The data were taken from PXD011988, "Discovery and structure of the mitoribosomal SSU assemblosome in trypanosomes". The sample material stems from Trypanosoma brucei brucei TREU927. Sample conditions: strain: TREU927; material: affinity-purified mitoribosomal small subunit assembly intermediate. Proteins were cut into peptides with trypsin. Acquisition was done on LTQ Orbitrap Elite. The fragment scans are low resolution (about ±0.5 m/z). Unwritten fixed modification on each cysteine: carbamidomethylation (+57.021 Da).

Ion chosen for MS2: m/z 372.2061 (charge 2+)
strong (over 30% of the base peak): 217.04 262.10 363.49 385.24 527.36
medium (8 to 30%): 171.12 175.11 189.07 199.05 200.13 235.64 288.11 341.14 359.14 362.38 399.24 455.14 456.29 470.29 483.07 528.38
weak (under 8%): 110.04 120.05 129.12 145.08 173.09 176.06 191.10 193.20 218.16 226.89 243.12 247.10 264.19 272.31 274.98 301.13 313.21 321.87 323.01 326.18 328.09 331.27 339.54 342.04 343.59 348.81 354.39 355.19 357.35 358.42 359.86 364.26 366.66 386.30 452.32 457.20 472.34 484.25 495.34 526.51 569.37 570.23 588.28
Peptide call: TDAAPIR
Match confidence: very high, 99%
Mods: none
Calculated mass: 742.3974 Da
Precursor error: +0.4 ppm
Bonds covered: 4 of 6
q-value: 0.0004
Order not shown by the fragments: T1-D2, P5-I6
Labelled peaks:
  363.49 parent-18^2+
  527.36 y(5)
  217.04 b(2)
  385.24 y(3)
  456.29 y(4)
  288.11 b(3) or y(2)
  359.14 b(4)
  341.14 b(4)-18
  528.38 y(5) isotope
  189.07 a(2)
  199.05 b(2)-18
  175.11 y(1)
  386.30 y(3) isotope
  457.20 y(4) isotope
  569.37 b(6)